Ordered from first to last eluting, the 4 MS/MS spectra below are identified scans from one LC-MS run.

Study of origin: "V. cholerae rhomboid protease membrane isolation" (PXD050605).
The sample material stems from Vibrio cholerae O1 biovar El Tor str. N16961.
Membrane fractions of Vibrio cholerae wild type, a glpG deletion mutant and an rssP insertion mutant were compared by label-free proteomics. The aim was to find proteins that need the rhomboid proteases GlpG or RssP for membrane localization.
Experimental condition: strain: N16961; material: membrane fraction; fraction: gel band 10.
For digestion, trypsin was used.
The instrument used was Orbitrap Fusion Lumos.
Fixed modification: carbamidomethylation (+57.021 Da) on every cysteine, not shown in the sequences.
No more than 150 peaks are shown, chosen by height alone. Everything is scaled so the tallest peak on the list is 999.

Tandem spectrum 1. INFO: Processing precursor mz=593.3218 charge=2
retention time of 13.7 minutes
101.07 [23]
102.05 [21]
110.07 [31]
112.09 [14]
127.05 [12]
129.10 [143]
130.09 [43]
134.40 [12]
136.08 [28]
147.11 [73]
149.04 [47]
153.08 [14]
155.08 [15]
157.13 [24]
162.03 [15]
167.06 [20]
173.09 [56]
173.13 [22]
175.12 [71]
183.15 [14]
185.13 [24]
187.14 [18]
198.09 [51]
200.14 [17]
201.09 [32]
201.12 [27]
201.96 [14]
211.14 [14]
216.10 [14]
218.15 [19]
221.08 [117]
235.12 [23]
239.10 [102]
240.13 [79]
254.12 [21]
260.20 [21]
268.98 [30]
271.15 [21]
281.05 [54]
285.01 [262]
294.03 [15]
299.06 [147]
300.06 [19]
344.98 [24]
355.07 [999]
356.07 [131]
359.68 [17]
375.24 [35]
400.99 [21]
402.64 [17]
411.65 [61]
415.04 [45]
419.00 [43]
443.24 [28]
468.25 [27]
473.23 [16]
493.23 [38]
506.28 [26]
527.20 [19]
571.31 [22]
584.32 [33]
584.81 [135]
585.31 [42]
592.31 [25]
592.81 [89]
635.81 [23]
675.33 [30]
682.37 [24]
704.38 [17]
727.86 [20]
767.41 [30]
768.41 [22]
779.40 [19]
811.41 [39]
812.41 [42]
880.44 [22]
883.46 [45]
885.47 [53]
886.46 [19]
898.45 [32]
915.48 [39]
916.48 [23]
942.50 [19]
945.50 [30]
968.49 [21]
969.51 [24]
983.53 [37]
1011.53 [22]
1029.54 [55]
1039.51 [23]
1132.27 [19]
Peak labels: 584.81 (prec-NH3 2+), 175.12 (y(1)), 1029.54 (y(10)), 585.31 (prec-NH3 2+ M+1), 915.48 (y(9)), 811.41 (b(8)), 983.53 (a(10)), 375.24 (y(3)), 584.32 (prec-H2O 2+), 898.45 (b(9)), 682.37 (b(7)), 916.48 (y(9) M+1), 880.44 (b(9)-H2O), 1011.53 (b(10)), 254.12 (b(2)-NH3), 102.05 (imm. E), 271.15 (b(2)), 112.09 (imm. R-NH3)
Call: RNPTGGVESLR, probability 90%

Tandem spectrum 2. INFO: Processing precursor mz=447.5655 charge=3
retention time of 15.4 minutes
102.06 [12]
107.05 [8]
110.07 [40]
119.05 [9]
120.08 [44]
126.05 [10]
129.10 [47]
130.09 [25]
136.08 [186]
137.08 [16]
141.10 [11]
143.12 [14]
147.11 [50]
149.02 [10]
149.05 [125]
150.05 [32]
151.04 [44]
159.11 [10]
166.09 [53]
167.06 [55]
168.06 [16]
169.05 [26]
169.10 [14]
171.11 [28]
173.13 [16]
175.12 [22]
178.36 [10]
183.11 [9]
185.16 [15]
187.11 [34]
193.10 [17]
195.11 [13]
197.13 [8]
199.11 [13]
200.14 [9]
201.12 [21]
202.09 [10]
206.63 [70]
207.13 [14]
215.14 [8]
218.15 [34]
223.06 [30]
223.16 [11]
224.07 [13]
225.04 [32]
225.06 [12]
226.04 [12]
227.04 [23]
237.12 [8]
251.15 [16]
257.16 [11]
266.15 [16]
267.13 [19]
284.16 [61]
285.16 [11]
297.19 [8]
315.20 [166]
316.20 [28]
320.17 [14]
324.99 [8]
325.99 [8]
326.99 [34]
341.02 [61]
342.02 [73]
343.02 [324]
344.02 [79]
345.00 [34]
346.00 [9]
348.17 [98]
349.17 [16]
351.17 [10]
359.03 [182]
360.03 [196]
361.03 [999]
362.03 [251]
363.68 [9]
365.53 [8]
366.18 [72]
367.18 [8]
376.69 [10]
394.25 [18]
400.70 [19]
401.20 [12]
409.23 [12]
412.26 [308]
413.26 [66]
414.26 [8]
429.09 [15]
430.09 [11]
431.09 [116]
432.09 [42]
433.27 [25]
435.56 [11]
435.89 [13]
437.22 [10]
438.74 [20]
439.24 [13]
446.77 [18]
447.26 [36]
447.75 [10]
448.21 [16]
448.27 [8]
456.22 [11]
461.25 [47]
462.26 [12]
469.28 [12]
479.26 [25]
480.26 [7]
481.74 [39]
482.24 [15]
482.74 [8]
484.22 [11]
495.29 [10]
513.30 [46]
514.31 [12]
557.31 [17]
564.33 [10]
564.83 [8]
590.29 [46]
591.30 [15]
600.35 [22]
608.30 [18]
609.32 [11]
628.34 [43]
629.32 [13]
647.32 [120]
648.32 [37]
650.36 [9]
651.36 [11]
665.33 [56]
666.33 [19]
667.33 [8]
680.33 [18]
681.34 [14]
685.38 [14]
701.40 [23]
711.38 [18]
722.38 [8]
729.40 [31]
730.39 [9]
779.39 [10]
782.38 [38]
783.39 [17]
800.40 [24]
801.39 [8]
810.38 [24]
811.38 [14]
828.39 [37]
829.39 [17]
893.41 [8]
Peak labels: 412.26 (y(4)), 136.08 (imm. Y), 315.20 (y(3)), 647.32 (b(6)-H2O), 348.17 (b(3)-H2O), 366.18 (b(3)), 206.63 (y(4) 2+), 413.26 (y(4) M+1), 665.33 (b(6)), 147.11 (y(1)), 129.10 (y(1)-H2O), 461.25 (b(4)-H2O), 590.29 (b(5)-H2O), 513.30 (y(5)), 110.07 (imm. H), 828.39 (b(7)), 648.32 (b(6)-H2O M+1), 218.15 (y(2)), 316.20 (y(3) M+1), 479.26 (b(4)), 130.09 (y(1)-NH3), 800.40 (a(7)), 810.38 (b(7)-H2O), 201.12 (a(2)), 666.33 (b(6) M+1), 608.30 (b(5)), 394.25 (y(4)-H2O), 829.39 (b(7) M+1), 137.08 (imm. Y M+1), 349.17 (b(3)-H2O M+1), 266.15 (internal PPA), 591.30 (b(5)-H2O M+1), 811.38 (b(7)-H2O M+1), 207.13 (y(4) 2+ M+1), 514.31 (y(5) M+1), 102.06 (a(1)), 462.26 (b(4)-H2O M+1), 257.16 (y(5) 2+), 456.22 (b(8)-H2O 2+), 495.29 (y(5)-H2O), 437.22 (internal HIEG), 200.14 (y(2)-H2O), 414.26 (y(4) M+2), 297.19 (y(3)-H2O), 801.39 (a(7) M+1), 367.18 (b(3) M+1), 667.33 (b(6) M+2), 480.26 (b(4) M+1)
Call: EVHIEGYTPPAK, probability 99%

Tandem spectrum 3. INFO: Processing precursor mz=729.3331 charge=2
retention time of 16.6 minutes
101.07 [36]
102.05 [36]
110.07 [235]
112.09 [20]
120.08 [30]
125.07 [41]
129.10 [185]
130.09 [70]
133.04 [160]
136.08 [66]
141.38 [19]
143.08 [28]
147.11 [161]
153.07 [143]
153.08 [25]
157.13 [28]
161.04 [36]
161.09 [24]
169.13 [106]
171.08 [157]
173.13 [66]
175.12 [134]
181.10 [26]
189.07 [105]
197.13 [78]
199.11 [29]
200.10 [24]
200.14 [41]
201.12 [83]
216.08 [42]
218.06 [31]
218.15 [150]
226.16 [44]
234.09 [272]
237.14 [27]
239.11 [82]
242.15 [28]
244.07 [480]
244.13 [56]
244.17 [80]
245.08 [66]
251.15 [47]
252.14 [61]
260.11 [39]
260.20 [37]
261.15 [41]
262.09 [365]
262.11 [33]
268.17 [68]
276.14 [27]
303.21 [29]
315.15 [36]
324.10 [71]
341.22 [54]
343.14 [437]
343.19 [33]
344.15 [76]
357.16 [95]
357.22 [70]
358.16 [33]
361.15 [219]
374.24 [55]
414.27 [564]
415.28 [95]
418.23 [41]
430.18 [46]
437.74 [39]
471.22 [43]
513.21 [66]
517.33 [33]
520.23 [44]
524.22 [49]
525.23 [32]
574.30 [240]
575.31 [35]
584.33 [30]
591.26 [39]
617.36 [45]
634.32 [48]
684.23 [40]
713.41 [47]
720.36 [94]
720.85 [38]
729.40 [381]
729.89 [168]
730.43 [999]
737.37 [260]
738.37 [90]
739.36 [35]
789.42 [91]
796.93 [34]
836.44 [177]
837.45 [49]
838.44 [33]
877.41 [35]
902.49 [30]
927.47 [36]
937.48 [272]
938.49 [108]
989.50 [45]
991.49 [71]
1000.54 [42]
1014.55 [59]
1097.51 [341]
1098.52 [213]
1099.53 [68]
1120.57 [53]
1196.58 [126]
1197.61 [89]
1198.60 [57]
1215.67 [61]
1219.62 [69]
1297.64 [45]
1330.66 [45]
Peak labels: 414.27 (y(4)), 244.07 (b(2)-H2O), 343.14 (b(3)-H2O), 262.09 (b(2)), 1097.51 (y(9)), 234.09 (a(2)), 937.48 (y(8)), 737.37 (y(6)), 574.30 (y(5)), 361.15 (b(3)), 1098.52 (y(9) M+1), 129.10 (y(1)-H2O), 836.44 (y(7)), 147.11 (y(1)), 133.04 (a(1)), 218.15 (y(2)), 1196.58 (y(10)), 938.49 (y(8) M+1), 169.13 (internal PV-CO), 357.16 (internal CPV), 415.28 (y(4) M+1), 738.37 (y(6) M+1), 201.12 (y(2)-NH3), 197.13 (internal PV), 344.15 (b(3)-H2O M+1), 324.10 (internal YC), 130.09 (y(1)-NH3), 268.17 (internal PVA), 1099.53 (y(9) M+2), 245.08 (b(2)-H2O M+1), 136.08 (imm. Y), 524.22 (internal CTVY), 1297.64 (y(11)), 200.14 (y(2)-H2O), 260.11 (internal VC), 575.31 (y(5) M+1), 358.16 (internal CPV M+1), 525.23 (internal CTVY M+1)
Call: CTVCTVYCPVAK, probability 99%

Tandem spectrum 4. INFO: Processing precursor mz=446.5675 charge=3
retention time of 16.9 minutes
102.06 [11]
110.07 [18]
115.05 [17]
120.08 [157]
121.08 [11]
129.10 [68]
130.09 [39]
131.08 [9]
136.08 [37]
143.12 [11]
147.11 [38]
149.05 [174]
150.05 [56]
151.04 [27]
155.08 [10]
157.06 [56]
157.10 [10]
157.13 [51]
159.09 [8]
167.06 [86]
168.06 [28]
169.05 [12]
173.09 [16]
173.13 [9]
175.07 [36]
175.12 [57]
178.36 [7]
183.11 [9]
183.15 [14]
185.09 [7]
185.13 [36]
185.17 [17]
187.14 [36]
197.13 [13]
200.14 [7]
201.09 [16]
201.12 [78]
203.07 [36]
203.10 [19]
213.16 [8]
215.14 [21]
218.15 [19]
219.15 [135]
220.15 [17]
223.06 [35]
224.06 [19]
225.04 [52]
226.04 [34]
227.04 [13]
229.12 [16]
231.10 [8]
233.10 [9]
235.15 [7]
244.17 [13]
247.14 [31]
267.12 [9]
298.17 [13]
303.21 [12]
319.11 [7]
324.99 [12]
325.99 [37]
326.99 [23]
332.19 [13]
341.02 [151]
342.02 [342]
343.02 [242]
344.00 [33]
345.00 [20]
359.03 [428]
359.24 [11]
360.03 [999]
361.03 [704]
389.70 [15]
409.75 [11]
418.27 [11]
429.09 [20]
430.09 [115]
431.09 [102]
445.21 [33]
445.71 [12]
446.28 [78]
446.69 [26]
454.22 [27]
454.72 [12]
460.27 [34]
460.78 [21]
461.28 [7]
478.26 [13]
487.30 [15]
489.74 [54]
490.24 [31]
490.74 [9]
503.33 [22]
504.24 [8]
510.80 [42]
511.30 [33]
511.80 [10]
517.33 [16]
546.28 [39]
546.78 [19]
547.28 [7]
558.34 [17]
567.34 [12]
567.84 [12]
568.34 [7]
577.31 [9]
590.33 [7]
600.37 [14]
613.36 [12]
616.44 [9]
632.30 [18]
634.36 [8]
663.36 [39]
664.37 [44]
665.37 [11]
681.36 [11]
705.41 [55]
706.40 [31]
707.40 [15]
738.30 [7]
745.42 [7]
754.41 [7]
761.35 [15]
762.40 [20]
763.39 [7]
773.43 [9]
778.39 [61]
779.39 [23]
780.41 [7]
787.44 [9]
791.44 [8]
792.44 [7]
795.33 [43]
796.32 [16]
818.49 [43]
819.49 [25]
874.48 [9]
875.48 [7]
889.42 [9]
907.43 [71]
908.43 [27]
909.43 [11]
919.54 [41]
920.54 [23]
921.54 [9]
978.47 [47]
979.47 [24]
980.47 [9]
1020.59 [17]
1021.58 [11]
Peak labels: 120.08 (imm. F), 219.15 (a(2)), 907.43 (y(7)), 778.39 (y(6)), 175.12 (y(1)), 489.74 (y(8) 2+), 978.47 (y(8)), 663.36 (y(5)), 546.28 (y(9) 2+), 247.14 (b(2)), 490.24 (y(8) 2+ M+1), 908.43 (y(7) M+1), 454.22 (y(7) 2+), 979.47 (y(8) M+1), 779.39 (y(6) M+1), 503.33 (y(4)), 546.78 (y(9) 2+ M+1), 220.15 (a(2) M+1), 389.70 (y(6) 2+), 332.19 (y(5) 2+), 303.21 (y(2)), 454.72 (y(7) 2+ M+1), 121.08 (imm. F M+1), 909.43 (y(7) M+2), 102.06 (imm. E), 980.47 (y(8) M+2), 490.74 (y(8) 2+ M+2), 889.42 (y(7)-H2O), 200.14 (y(3)-NH3 2+), 547.28 (y(9) 2+ M+2)
Call: FVLAEDCSIKR, probability 90%
Probable co-eluting peptide: SDLTTIARPYAK [z=3] - 147.11 (y(1)), 203.07 (b(2)), 218.15 (y(2)), 478.26 (y(4)), 705.41 (y(6)), 818.49 (y(7)), 919.54 (y(8)), 1020.59 (y(9))